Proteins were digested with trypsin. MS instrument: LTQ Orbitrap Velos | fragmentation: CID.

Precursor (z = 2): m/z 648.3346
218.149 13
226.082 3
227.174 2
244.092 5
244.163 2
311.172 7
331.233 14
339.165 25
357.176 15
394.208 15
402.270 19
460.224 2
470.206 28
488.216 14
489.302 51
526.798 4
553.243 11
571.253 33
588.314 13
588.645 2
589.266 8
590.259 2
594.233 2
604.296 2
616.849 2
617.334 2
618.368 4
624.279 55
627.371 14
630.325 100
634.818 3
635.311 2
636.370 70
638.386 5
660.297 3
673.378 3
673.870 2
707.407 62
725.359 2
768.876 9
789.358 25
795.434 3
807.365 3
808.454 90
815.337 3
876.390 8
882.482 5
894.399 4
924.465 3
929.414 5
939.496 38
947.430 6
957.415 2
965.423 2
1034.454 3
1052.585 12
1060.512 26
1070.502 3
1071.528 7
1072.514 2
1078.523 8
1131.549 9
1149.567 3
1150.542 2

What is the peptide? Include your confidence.
1. ENLMTAFSAIAK (prob. 99%)

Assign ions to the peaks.
218.15	y2
331.23	y3
402.27	y4
489.30	y5
636.37	y6
707.41	y7
808.45	y8
939.50	y9
1052.59	y10
526.80	y10^2+
244.09	b2
357.18	b3
488.22	b4
589.27	b5
660.30	b6
807.37	b7
894.40	b8
1078.52	b10
1149.57	b11
226.08	b2-H2O
339.17	b3-H2O
470.21	b4-H2O
571.25	b5-H2O
789.36	b7-H2O
876.39	b8-H2O
947.43	b9-H2O
1060.51	b10-H2O
1131.55	b11-H2O
460.22	a4